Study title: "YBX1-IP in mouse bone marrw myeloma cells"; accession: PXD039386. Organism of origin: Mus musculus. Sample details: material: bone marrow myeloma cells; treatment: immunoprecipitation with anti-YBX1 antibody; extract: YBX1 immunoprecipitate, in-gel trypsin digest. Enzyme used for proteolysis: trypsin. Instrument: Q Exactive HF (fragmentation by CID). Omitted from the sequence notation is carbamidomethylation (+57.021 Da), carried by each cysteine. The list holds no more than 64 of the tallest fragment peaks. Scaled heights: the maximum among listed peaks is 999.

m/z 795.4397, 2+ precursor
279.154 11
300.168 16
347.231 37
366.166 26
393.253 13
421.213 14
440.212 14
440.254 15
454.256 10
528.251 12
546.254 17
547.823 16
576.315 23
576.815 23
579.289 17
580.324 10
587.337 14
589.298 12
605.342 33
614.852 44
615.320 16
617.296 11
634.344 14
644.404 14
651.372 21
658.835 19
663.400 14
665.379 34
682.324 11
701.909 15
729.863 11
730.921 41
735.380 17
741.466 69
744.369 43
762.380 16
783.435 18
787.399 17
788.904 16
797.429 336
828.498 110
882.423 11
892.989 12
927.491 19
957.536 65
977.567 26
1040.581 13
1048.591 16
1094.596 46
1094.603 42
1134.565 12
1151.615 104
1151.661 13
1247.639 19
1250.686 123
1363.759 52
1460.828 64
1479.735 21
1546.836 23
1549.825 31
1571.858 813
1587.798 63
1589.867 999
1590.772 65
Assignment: EPLVGHESPITLAAR
Estimated confidence: confident
Theoretical neutral mass: 1588.8573 Da | Backbone bonds with an ion: 9 of 14 | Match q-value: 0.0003 | Source protein: 182 kDa tankyrase-1-binding protein (Tnks1bp1, P58871) | Protein positions: 595-609 | Species: Mus musculus | Observed mass: 1588.865 Da | Stretches of unproven order: I10-R15
Annotated peaks: precursor at 1589.867, y12 at 1250.686, y8 at 828.498, y11 at 1151.615, y7 at 741.466, y9 at 957.536, y14 at 1460.828, y13 at 1363.759, y10 at 1094.596, b7-H2O at 744.369, y14^2+ at 730.921, y11^2+ M+1 at 576.815, y11^2+ at 576.315, b6-H2O at 615.320, y3-NH3 at 300.168, b7 at 762.380, y6 at 644.404